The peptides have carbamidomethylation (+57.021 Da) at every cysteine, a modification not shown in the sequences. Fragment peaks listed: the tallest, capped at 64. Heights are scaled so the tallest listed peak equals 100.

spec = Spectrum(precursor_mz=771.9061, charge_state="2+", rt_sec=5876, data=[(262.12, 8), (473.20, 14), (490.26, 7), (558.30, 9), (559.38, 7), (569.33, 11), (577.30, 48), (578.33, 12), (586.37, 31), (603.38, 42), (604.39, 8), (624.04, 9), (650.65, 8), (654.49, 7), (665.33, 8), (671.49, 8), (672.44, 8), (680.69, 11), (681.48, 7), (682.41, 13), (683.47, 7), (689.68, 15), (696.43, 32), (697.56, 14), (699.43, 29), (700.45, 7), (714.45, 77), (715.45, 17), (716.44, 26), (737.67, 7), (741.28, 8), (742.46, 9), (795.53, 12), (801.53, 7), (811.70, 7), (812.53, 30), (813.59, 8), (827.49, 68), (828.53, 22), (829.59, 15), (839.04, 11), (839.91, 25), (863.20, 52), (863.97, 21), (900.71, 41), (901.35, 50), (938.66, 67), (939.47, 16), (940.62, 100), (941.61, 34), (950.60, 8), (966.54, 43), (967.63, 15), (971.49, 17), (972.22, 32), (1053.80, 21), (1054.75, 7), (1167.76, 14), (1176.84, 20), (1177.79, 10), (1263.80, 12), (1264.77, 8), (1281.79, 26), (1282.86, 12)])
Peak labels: 262.12 b2, 473.20 b4-NH3, 490.26 b4, 577.30 y5, 578.33 y5 13C, 586.37 b5-NH3, 603.38 b5, 604.39 b5 13C, 689.68 b12++, 699.43 b6-NH3, 700.45 b6-NH3 13C, 714.45 y6, 715.45 y6 13C, 716.44 b6, 801.53 a7, 811.70 b7-H2O, 812.53 b7-NH3, 813.59 b7-NH3 13C, 827.49 y7, 828.53 y7 13C, 940.62 y8, 941.61 y8 13C, 966.54 b8, 967.63 b8 13C, 1053.80 y9, 1054.75 y9 13C, 1167.76 y10, 1176.84 b10, 1177.79 b10 13C, 1263.80 b11, 1281.79 y11, 1282.86 y11 13C
Best hit: NFNNLIIHPLSNF (confident)
Modifications: none
Molecular formula: C72H107N19O19
Monoisotopic mass: 1541.7991 Da
Bond coverage: 10 of 12
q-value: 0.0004
Protein: Uncharacterized protein (mhp493, Q600G2)
Position in protein: 171-183
Protein's organism: Mesomycoplasma hyopneumoniae
Observed mass: 1541.798 Da
Termini: one end was not made by the enzyme
Order not fixed by the main ion series: N1-F2, P9-L10

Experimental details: The study covers Mesomycoplasma hyopneumoniae 232 and Mycoplasma feriruminatoris. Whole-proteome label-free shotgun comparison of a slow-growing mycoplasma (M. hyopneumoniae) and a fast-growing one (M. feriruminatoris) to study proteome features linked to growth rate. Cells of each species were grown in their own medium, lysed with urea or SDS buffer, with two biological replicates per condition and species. The sample: strain: 232; material: cells; medium: Hayflick medium without glucose with 0.5% sodium pyruvate; time: 48 h growth. Proteolysis: trypsin. Recorded with CID fragmentation (instrument: LTQ Orbitrap Velos). Expect fragment mass errors of up to 0.5 m/z.